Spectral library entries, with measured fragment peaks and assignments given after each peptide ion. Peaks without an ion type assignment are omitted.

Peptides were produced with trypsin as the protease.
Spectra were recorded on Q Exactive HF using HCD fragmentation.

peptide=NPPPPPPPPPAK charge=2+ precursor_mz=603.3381
<pre>
> 184.108	100.00 = a(2)
> 606.361	64.49 = y(6)
> 147.113	62.31 = y(1)
> 129.102	54.15 = y(1)-H2O
> 130.087	47.57 = y(1)-NH3
> 703.414	43.33 = y(7)
> 509.308	35.82 = y(5)
> 309.155	35.48 = b(3)
> 800.466	32.42 = y(8)
> 292.131	31.87 = b(3)-NH3
</pre>
P(correct): 0.99

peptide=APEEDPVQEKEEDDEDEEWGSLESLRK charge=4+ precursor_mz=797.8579
<pre>
> 889.505	100.00 = y(8)
> 159.091	96.58 = W immonium
> 141.101	42.24 = a(2)
> 1075.584	38.70 = y(9)
> 780.343	37.06 = y(26)++++ isotope
> 632.370	31.40 = y(5)
> 471.170	31.10 = int(PEED)
> 780.091	30.30 = y(26)++++
> 542.205	29.88 = b(5)
> 832.483	29.52 = y(7)
> 538.296	25.83 = y(9)++
> 129.102	24.84 = y(1)-H2O
> 169.096	22.91 = b(2)
> 503.327	21.62 = y(4)
> 102.055	18.91 = E immonium
> 227.101	17.97 = int(PE)
> 445.256	16.13 = y(8)++
> 883.065	15.55 = y(22)+++
> 1007.433	15.00 = y(25)+++
> 928.864	14.54 = b(16)++ isotope
> 745.454	14.12 = y(6)
> 199.107	13.66 = int(PE-CO)
> 356.143	13.20 = int(PEE)
> 416.745	13.04 = y(7)++
> 245.075	12.42 = int(ED)
> 738.327	10.69 = b(7)
> 866.383	10.13 = b(8)
> 928.358	9.91 = b(16)++
> 427.180	8.82 = b(4)
> 303.212	8.61 = y(2)
> 1057.401	8.57 = b(18)++
</pre>
P(correct): 0.99

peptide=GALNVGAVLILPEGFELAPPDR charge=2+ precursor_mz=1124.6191
<pre>
> 1227.593	100.00 = y(11)
> 1340.679	56.88 = y(12)
> 484.250	40.43 = y(4)
> 1453.762	38.87 = y(13)
> 1566.845	29.49 = y(14)
> 566.291	21.95 = b(7)-NH3
> 665.358	18.23 = b(8)-NH3
> 682.386	15.28 = b(8)
> 1001.502	13.76 = y(9)
> 795.467	13.55 = b(9)
> 455.260	13.28 = b(5)
> 175.119	12.71 = y(1)
> 228.134	11.80 = int(LN)
> 778.441	11.63 = b(9)-NH3
> 1793.970	11.08 = y(17)
> 1665.906	10.51 = y(15)
> 583.317	10.41 = b(7)
> 427.266	9.16 = a(5)
> 341.216	9.06 = int(GAVL)
> 356.192	8.83 = b(4)
> 467.224	8.64 = y(4)-NH3
> 342.177	8.18 = int(NVGA)
> 891.522	6.11 = b(10)-NH3
> 214.118	5.91 = int(NV)
> 242.149	5.77 = b(3)
> 908.553	5.42 = b(10)
</pre>
P(correct): 0.99